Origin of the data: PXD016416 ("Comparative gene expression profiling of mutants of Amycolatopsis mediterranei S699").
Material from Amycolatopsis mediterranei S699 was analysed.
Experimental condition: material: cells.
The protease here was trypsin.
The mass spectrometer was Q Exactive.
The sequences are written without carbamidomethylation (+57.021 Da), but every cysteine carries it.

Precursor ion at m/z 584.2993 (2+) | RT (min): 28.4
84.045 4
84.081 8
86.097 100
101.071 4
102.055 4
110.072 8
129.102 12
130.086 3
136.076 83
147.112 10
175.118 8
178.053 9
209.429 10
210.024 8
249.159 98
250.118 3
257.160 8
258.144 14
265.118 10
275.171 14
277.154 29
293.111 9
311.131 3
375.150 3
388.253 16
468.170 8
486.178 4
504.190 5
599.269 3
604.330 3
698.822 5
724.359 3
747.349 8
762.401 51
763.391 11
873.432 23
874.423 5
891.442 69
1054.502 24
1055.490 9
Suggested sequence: IYEGTSEIQK
Certainty: firm
Calculated monoisotopic mass: 1166.5819 Da; Mass error: +1.8 ppm; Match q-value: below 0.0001; Source protein: Acyl-CoA dehydrogenase (RAM_10920, A0A9R0U7G5); Taxon: Amycolatopsis mediterranei
Peak labels:
* 84.05 = Imm-E-H2O
* 84.08 = Imm-K-NH3
* 86.10 = Imm-L/I
* 101.07 = Imm-Q
* 102.06 = Imm-E
* 129.10 = y1-H2O
* 130.09 = y1-NH3
* 136.08 = Imm-Y
* 147.11 = y1
* 249.16 = a2
* 257.16 = y2-H2O
* 258.14 = y2-NH3
* 265.12 = internal YE-CO
* 275.17 = y2
* 277.15 = b2
* 293.11 = internal YE
* 375.15 = internal EGTS
* 388.25 = y3
* 604.33 = y5
* 762.40 = y7
* 873.43 = y8-H2O
* 874.42 = y8-NH3
* 891.44 = y8
* 1054.50 = y9